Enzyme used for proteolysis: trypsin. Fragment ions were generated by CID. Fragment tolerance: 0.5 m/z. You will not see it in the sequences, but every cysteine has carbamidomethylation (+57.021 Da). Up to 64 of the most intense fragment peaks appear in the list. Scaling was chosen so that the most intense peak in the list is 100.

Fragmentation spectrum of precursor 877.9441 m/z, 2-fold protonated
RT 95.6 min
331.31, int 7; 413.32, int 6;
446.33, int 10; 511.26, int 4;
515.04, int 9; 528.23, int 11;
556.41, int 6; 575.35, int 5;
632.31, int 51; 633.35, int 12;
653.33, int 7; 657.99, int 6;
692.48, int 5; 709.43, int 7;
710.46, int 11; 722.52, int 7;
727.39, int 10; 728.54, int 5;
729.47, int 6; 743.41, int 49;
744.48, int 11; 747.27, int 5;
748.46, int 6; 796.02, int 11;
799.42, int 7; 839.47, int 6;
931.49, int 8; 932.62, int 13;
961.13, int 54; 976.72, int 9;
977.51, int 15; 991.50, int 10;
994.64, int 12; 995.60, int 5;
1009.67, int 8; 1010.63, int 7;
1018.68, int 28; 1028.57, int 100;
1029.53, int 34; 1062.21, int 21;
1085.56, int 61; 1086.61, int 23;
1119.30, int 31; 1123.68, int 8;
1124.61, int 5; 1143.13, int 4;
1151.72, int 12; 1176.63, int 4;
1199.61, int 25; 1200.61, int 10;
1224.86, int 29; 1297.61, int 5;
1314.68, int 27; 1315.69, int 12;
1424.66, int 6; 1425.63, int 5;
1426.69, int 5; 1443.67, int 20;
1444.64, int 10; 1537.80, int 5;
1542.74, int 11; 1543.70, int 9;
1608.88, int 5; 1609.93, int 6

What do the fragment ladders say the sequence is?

From precursor m/z 877.9441 and charge 2+, the neutral mass comes to 1753.874 Da.

y series, C-terminal residue first, counted from water plus a proton (19.018):
y(n) 331.31: +312.29 = perhaps R + R
y(n) 446.33: +115.02 = D
y(n) 575.35: +129.02 = E
y(n) 632.31: +56.96 = G
y(n) 931.49: +299.18 = possibly L/I + W (order not shown)
y(n) 1028.57: +97.08 = P
y(n) 1085.56: +56.99 = G
y(n) 1199.61: +114.05 = N
y(n) 1314.68: +115.07 = D
y(n) 1443.67: +128.99 = E
y(n) 1542.74: +99.07 = V
Remaining mass between the last y ion and MH+: 212.14 = possibly D + P, or L/I + V (order not shown)

b ladder, starting at 1.007 for a proton, read from the N-terminus:
b(n) 556.41: +555.40 = an unassigned stretch
b(n) 727.39: +170.98 = possibly G + N (order not shown)
b(n) 994.64: +267.25 = an unassigned stretch
b(n) 1123.68: +129.04 = E
b(n) 1424.66: +300.98 = possibly D + W (order not shown)
b(n) 1537.80: +113.14 = L/I
b(n) 1608.88: +71.08 = A
Last b -> MH+ - H2O (whole peptide): 127.99 = K/Q

Between the cleavages of b 994.64 and y 931.49, by the precursor mass: 170.24 = possibly A + V, or G + L/I (order not shown)

What the steps support is [gap 212.14]VEDNGP[gap 170.24]EGEDLA(K/Q); they leave the rest open. Mass does not tell L from I, so L stands for either.

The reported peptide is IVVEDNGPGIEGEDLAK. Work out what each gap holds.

The gap of 212.14 is IV, calculated 212.152.
The gap of 170.24 is GI, calculated 170.106.
Total: 1753.873 Da calculated, 1753.874 Da from the precursor.

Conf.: near certain
Peak annotations:
| m/z | ion |
|---|---|
| 331.31 | y3 |
| 413.32 | a4 |
| 446.33 | y4 |
| 515.04 | y10++ |
| 528.23 | a5 |
| 556.41 | b5 |
| 575.35 | y5 |
| 632.31 | y6 |
| 633.35 | y6 iso1 |
| 653.33 | b6-NH3 |
| 657.99 | y13++ |
| 709.43 | b7-H2O |
| 710.46 | b7-NH3 |
| 722.52 | y14++ |
| 727.39 | b7 |
| 728.54 | b7 iso1 |
| 743.41 | y7-H2O |
| 744.48 | y7-H2O iso1 |
| 931.49 | y9 |
| 977.51 | b10-NH3 |
| 994.64 | b10 |
| 995.60 | b10 iso1 |
| 1028.57 | y10 |
| 1029.53 | y10 iso1 |
| 1085.56 | y11 |
| 1086.61 | y11 iso1 |
| 1123.68 | b11 |
| 1124.61 | b11 iso1 |
| 1199.61 | y12 |
| 1200.61 | y12 iso1 |
| 1297.61 | y13-NH3 |
| 1314.68 | y13 |
| 1315.69 | y13 iso1 |
| 1424.66 | b14 |
| 1443.67 | y14 |
| 1444.64 | y14 iso1 |
| 1537.80 | b15 |
| 1542.74 | y15 |
| 1543.70 | y15 iso1 |
| 1608.88 | b16 |
| 1609.93 | b16 iso1 |